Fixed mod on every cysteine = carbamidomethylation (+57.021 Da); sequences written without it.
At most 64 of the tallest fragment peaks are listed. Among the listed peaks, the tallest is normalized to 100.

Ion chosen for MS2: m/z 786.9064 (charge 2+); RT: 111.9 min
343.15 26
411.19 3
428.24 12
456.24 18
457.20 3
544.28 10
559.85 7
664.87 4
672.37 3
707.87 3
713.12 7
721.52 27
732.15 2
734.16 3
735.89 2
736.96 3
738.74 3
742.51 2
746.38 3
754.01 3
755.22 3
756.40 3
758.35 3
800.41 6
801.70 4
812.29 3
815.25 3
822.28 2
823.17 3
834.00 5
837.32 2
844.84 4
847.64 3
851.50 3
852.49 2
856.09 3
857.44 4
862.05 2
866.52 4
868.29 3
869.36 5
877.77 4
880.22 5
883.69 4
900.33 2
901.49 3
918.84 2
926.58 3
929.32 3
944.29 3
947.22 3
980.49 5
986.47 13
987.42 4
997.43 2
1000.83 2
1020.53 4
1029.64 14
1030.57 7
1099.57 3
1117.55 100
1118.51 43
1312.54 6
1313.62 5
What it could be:
* DLNIPGYKQPWEL: 0.99
Modifications: none
Calculated mass: 1571.7984 Da
Bonds covered: 7 of 12
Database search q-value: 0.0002
From protein: Phosphoribosylformylglycinamidine synthase (ade3, O14228)
Organism: Schizosaccharomyces pombe
Observed mass: 1571.798 Da
Residues the ladder does not order: D1-N3, G6-Y7, P10-E12
Assigned peaks:
343.15 26 b3
411.19 3 unassigned
428.24 12 a4
456.24 18 b4
457.20 3 b4 M+1
544.28 10 y4
559.85 7 unassigned
664.87 4 unassigned
672.37 3 y5
707.87 3 unassigned
713.12 7 unassigned
721.52 27 b12++
732.15 2 unassigned
734.16 3 unassigned
735.89 2 unassigned
736.96 3 unassigned
738.74 3 unassigned
742.51 2 unassigned
746.38 3 unassigned
754.01 3 unassigned
755.22 3 unassigned
756.40 3 unassigned
758.35 3 unassigned
800.41 6 y6
801.70 4 unassigned
812.29 3 unassigned
815.25 3 unassigned
822.28 2 unassigned
823.17 3 unassigned
834.00 5 unassigned
837.32 2 unassigned
844.84 4 unassigned
847.64 3 unassigned
851.50 3 unassigned
852.49 2 unassigned
856.09 3 unassigned
857.44 4 unassigned
862.05 2 unassigned
866.52 4 unassigned
868.29 3 unassigned
869.36 5 unassigned
877.77 4 unassigned
880.22 5 unassigned
883.69 4 unassigned
900.33 2 unassigned
901.49 3 b8
918.84 2 unassigned
926.58 3 unassigned
929.32 3 unassigned
944.29 3 unassigned
947.22 3 unassigned
980.49 5 unassigned
986.47 13 unassigned
987.42 4 unassigned
997.43 2 unassigned
1000.83 2 unassigned
1020.53 4 y8
1029.64 14 b9
1030.57 7 b9 M+1
1099.57 3 y9-H2O
1117.55 100 y9
1118.51 43 y9 M+1
1312.54 6 unassigned
1313.62 5 unassigned

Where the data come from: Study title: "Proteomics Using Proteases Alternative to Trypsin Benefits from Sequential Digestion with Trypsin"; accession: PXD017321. Species of origin: Schizosaccharomyces pombe OY26. Sample details: strain: oy26; material: whole cell lysate; extract: in-gel digest with AspN. The protease here was Asp-N. Fragmentation: CID; instrument: LTQ Orbitrap Elite. Fragment tolerance: 0.5 m/z.